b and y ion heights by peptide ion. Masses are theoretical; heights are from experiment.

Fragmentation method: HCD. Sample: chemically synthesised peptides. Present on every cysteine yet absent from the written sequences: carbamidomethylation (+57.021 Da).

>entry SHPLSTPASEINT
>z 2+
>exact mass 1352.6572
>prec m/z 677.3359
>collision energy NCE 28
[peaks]
(120.066, 8) y1
(225.098, 100) b2
(234.108, 89) y2
(312.161, 3) b6++
(322.151, 4) b3
(347.193, 14) y3
(360.687, 5) b7++
(396.206, 8) b8++
(435.235, 18) b4
(439.722, 10) b9++
(476.235, 2) y4
(504.243, 33) b10++
(522.267, 9) b5
(560.785, 15) b11++
(563.267, 2) y5
(617.807, 6) b12++
(623.315, 27) b6
(634.304, 1) y6
(720.367, 1) b7
(731.357, 11) y7
(791.405, 20) b8
(832.405, 2) y8
(878.437, 13) b9
(919.437, 1) y9
(1007.479, 83) b10
(1120.563, 57) b11
(1129.573, 3) y11
(1234.606, 2) b12

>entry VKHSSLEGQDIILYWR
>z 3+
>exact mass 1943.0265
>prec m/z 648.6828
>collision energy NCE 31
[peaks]
(175.119, 10) y1
(228.171, 6) b2
(270.150, 1) b5++
(319.176, 3) y4++
(361.198, 14) y2
(365.230, 3) b3
(375.719, 1) y5++
(391.214, 5) b7++
(419.725, 3) b8++
(452.262, 4) b4
(483.754, 10) b9++
(524.262, 59) y3
(541.267, 85) b10++
(597.809, 34) b11++
(637.346, 99) y4
(652.378, 6) b6
(654.351, 12) b12++
(710.893, 3) b13++
(750.430, 100) y5
(781.420, 10) b7
(838.442, 5) b8
(858.939, 3) y14++
(863.514, 19) y6
(966.500, 5) b9
(978.541, 28) y7
(1081.527, 23) b10
(1106.599, 2) y8
(1163.621, 4) y9
(1194.611, 8) b11
(1307.695, 3) b12

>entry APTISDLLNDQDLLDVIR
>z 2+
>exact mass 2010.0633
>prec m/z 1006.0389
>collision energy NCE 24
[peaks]
(169.097, 10) b2
(175.119, 30) y1
(270.145, 29) b3
(288.203, 26) y2
(383.229, 27) b4
(387.271, 31) y3
(470.261, 18) b5
(502.298, 48) y4
(585.288, 33) b6
(615.382, 24) y5
(698.372, 36) b7
(728.466, 26) y6
(811.456, 37) b8
(814.928, 2) y14++
(843.493, 16) y7
(871.470, 8) y15++
(921.994, 4) y16++
(925.499, 11) b9
(970.520, 19) y17++
(971.552, 35) y8
(1040.526, 18) b10
(1086.579, 36) y9
(1168.584, 5) b11
(1200.622, 100) y10
(1283.611, 7) b12
(1313.706, 68) y11
(1396.695, 6) b13
(1426.790, 25) y12
(1509.780, 7) b14
(1541.817, 22) y13
(1624.807, 6) b15
(1628.849, 47) y14
(1723.875, 3) b16
(1741.933, 5) y15
(1836.959, 4) b17
(1842.981, 4) y16

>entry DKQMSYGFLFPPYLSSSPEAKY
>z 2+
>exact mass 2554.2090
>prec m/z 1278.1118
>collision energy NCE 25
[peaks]
(244.129, 6) b2
(310.176, 9) y2
(372.188, 4) b3
(381.213, 11) y3
(503.228, 8) b4
(590.260, 8) b5
(607.309, 25) y5
(694.341, 9) y6
(753.324, 13) b6
(781.373, 9) y7
(810.345, 5) b7
(868.405, 19) y8
(957.413, 16) b8
(981.489, 8) y9
(1070.498, 36) b9
(1187.575, 7) b21++
(1217.566, 100) b10
(1220.598, 13) y21++
(1241.605, 8) y11
(1338.658, 96) y12
(1485.726, 11) y13

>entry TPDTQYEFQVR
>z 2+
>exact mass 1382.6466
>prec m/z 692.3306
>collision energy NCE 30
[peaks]
(175.119, 20) y1
(199.108, 24) b2
(274.187, 24) y2
(314.135, 43) b3
(402.246, 15) y3
(415.182, 21) b4
(485.243, 2) y7++
(535.767, 3) y8++
(543.241, 13) b5
(549.314, 37) y4
(641.807, 82) y10++
(678.357, 52) y5
(706.304, 5) b6
(835.347, 4) b7
(841.420, 100) y6
(969.479, 44) y7
(982.415, 1) b8
(1070.526, 46) y8
(1185.553, 51) y9
(1282.606, 6) y10

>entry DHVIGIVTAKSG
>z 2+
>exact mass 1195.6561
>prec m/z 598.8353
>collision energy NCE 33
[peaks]
(163.071, 5) y2
(253.093, 100) b2
(291.166, 16) y3
(318.179, 1) b6++
(352.162, 68) b3
(362.203, 7) y4
(367.713, 1) b7++
(418.237, 1) b8++
(463.251, 8) y5
(465.246, 11) b4
(522.267, 13) b5
(541.322, 3) y11++
(561.319, 2) b11++
(562.320, 5) y6
(635.351, 14) b6
(675.404, 1) y7
(732.425, 8) y8
(734.420, 6) b7
(835.467, 2) b8
(845.509, 9) y9
(906.504, 2) b9
(944.578, 4) y10

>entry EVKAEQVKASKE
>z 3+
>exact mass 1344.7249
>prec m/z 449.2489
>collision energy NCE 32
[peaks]
(148.060, 100) y1
(229.118, 6) b2
(276.155, 43) y2
(281.663, 10) y5++
(331.198, 6) y6++
(363.187, 35) y3
(395.227, 11) y7++
(434.225, 80) y4
(459.748, 13) y8++
(495.267, 59) y9++
(535.796, 6) b10++
(559.314, 92) y10++
(562.320, 86) y5
(599.843, 34) b11++
(608.848, 6) y11++
(661.388, 27) y6
(685.352, 8) b6
(789.446, 20) y7
(918.489, 12) y8
(989.526, 16) y9

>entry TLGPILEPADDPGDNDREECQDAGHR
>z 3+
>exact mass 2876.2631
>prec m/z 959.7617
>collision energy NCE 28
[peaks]
(175.119, 4) y1
(215.139, 5) b2
(272.160, 2) b3
(369.213, 4) b4
(440.236, 10) y4
(482.297, 10) b5
(595.381, 5) b6
(724.424, 5) b7
(743.808, 7) y12++
(878.359, 81) y15++
(935.872, 12) y16++
(993.386, 4) y17++
(1028.904, 1) y18++
(1077.431, 100) y19++
(1141.952, 28) y20++
(1198.494, 27) y21++
(1255.036, 2) y22++
(1255.043, 2) b23++
(1303.562, 3) y23++
(1332.073, 7) y24++

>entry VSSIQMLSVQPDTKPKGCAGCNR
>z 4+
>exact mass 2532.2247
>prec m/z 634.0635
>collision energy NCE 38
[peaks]
(175.119, 18) y1
(187.108, 27) b2
(461.703, 5) y8++
(487.563, 8) y13+++
(506.214, 9) y4
(510.229, 30) y9++
(515.282, 5) b5
(574.277, 10) y10++
(577.251, 9) y5
(624.800, 30) y11++
(646.323, 6) b6
(682.314, 12) y12++
(730.840, 89) y13++
(794.303, 23) y7
(794.870, 9) y14++
(844.404, 4) y15++
(887.920, 19) y16++
(922.398, 11) y8
(944.462, 13) y17++
(1019.451, 100) y9
(1147.546, 5) y10
(1248.594, 7) y11
(1460.673, 18) y13